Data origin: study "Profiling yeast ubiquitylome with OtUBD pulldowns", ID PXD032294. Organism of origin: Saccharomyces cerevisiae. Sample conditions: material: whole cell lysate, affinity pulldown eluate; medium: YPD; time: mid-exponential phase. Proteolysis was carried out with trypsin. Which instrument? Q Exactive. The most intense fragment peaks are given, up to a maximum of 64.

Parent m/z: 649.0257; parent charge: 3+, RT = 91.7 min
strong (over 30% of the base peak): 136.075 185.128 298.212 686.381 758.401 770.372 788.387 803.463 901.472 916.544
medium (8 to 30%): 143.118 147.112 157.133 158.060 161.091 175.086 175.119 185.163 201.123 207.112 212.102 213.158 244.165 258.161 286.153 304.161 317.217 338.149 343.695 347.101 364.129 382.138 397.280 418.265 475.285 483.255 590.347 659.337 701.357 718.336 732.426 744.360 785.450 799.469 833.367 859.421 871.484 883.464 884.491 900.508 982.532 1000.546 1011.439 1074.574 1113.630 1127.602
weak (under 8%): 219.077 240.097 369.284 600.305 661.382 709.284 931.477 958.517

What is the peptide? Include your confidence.
STGGKVEVISSTLPNTGIGK
Probability: 99%
Runners-up: -

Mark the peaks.
147.112 [y1], 161.091 [a2], 207.112 [b5-H2O 2+], 317.217 [y3], 343.695 [y7 2+], 475.285 [y5], 483.255 [int. PNTGI], 659.337 [b7], 686.381 [y7], 758.401 [b8], 799.469 [y8], 871.484 [b9], 900.508 [y9], 958.517 [b10], 1074.574 [y11]

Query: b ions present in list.
b7, b8, b9 and b10.

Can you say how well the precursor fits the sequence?
Theory gives m/z 649.0249; the error is then +1.3 ppm.

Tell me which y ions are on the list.
y1, y3, y5, y7, y8, y9 and y11.

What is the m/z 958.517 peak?
m/z 958.517, ion b10, the first 10 residues (STGGKVEVIS), charge 1+.